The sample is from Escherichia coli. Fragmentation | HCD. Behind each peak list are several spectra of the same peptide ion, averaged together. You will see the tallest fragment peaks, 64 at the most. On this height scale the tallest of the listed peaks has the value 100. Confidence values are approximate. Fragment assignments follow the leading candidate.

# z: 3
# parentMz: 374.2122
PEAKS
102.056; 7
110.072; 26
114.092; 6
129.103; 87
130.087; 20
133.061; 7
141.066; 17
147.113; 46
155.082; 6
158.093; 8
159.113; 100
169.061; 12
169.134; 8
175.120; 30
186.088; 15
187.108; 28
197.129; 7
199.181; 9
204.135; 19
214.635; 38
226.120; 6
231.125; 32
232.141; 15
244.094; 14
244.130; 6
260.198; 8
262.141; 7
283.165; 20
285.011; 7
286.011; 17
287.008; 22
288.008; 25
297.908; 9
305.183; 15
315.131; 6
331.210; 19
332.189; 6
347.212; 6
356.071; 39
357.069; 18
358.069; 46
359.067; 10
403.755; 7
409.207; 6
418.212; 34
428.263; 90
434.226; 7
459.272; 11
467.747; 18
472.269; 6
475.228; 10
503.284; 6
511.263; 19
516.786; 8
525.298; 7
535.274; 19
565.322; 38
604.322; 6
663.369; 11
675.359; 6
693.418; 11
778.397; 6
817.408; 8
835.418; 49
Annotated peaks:
mz,ion
175.120,y(1) +R
232.141,y(2) +G
331.210,y(3) +V
428.263,y(4) +P
214.635,y(4)^2+
565.322,y(5) +H
283.165,y(5)^2+
693.418,y(6) +K
347.212,y(6)^2+
403.755,y(7)^2+ +I
525.298,y(9)^2+ +NE
186.088,b(2) +AN
315.131,b(3) +E
459.272,y(8)-H2O^2+
516.786,y(9)-NH3^2+
169.061,b(2)-NH3
675.359,b(6)-H2O
158.093,a(2)
102.056,E immonium
110.072,H immonium
Potential peptides: {"ANEIKHPVGR": "secure"}
PTMs: none
Formula: C48H81N17O14
Calculated mass: 1119.6149 Da
Protein match: 7-carboxy-7-deazaguanine synthase (queE, P64554)
Residues: 155-164